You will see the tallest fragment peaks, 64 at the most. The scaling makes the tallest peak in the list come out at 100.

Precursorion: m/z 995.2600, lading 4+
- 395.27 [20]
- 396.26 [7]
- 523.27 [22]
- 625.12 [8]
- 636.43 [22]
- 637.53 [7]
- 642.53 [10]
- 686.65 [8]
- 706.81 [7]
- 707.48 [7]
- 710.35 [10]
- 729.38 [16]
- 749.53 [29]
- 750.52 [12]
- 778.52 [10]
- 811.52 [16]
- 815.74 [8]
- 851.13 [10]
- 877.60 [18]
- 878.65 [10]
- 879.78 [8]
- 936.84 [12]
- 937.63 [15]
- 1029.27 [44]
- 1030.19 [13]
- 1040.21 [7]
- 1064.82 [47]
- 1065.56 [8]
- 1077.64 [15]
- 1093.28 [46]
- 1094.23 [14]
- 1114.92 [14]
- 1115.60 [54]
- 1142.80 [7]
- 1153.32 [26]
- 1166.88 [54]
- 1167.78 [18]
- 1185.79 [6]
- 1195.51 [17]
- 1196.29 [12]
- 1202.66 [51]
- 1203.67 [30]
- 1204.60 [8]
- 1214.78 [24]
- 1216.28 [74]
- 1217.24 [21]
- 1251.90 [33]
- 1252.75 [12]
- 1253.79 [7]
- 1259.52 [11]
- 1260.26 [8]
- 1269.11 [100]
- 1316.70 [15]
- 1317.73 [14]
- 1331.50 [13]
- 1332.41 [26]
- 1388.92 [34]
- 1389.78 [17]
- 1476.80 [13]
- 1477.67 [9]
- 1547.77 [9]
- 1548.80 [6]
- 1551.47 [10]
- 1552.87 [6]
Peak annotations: 395.27: y3, 523.27: y4, 636.43: y5, 749.53: y6, 877.60: y7, 1202.66: y10, 1316.70: y11, 1476.80: y12, 642.53: b6++, 815.74: b9++, 851.13: b10++, 1029.27: b14++, 1064.82: b15++, 1093.28: b16++, 1166.88: b17++, 1216.28: b18++, 1251.90: b19++, 1388.92: b21++, 1551.47: b24++, 1185.79: y10-NH3, 1547.77: y13 or y29++, 396.26: y3 isotope, 637.53: y5 isotope, 750.52: y6 isotope, 878.65: y7 isotope, 1203.67: y10 isotope, 1317.73: y11 isotope, 1477.67: y12 isotope
Best candidate: [iTRAQ8plex]-K[iTRAQ8plex]M[Oxidation]VNSVEGC[Carbamidomethyl]AGDALAGFVAC[Carbamidomethyl]NPDLQLLQGYR
Certainty: secure, 99%
Alternative assignments: none
Molecular formula: C157[13C]14H277N47[15N]2O53S3 | Explained intensity: 53% | Observed mass: 3977.011 Da | Order not shown by the fragments: K1-V6, E7-C9, G11-L14, P22-L24, G29-R31

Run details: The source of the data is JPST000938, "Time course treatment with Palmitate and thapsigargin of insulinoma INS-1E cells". The sample was sourced from Rattus rattus. Proteolysis: trypsin. Instrument: LTQ Orbitrap Velos (fragmentation by CID). Fragment tolerance: 0.5 m/z.